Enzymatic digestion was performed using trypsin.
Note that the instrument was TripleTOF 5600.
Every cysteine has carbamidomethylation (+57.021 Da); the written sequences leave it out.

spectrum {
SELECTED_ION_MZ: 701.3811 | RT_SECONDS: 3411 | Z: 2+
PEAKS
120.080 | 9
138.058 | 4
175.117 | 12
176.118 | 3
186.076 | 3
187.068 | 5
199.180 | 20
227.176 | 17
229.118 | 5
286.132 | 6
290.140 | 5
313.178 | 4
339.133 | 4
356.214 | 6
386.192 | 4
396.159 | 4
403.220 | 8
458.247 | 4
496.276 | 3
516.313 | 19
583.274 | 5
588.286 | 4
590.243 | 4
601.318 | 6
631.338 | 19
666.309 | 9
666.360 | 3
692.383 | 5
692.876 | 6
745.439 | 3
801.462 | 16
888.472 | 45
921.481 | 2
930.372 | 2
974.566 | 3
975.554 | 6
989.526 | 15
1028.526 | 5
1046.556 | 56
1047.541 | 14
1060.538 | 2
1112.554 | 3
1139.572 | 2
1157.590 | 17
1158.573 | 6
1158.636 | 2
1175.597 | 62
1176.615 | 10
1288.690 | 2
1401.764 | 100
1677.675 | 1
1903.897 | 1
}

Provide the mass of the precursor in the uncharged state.
1400.748 Da; that is (m/z − 1.00728) times 2.

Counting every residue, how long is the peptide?
Number of residues: 13.

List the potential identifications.
* LLEGTSGIDIIDR, secure

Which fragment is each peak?
175.117 y1; 199.180 a2; 227.176 b2; 229.118 internal-ID; 290.140 y2; 356.214 b3; 496.276 b5-H2O; 516.313 y4; 601.318 b6; 631.338 y5; 692.383 p-H2O++; 692.876 p-NH3++; 801.462 y7; 888.472 y8; 989.526 y9; 1028.526 y10-H2O; 1046.556 y10; 1157.590 y11-H2O; 1158.573 y11-NH3; 1175.597 y11; 1288.690 y12; 1401.764 p

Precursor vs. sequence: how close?
Theoretical m/z 701.3828; mass error -2.5 ppm.

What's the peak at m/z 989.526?
At m/z 989.526: y9, corresponding to the last 9 residues (TSGIDIIDR), charge 1+.

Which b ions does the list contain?
b2, b3 and b6.

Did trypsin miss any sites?
Zero.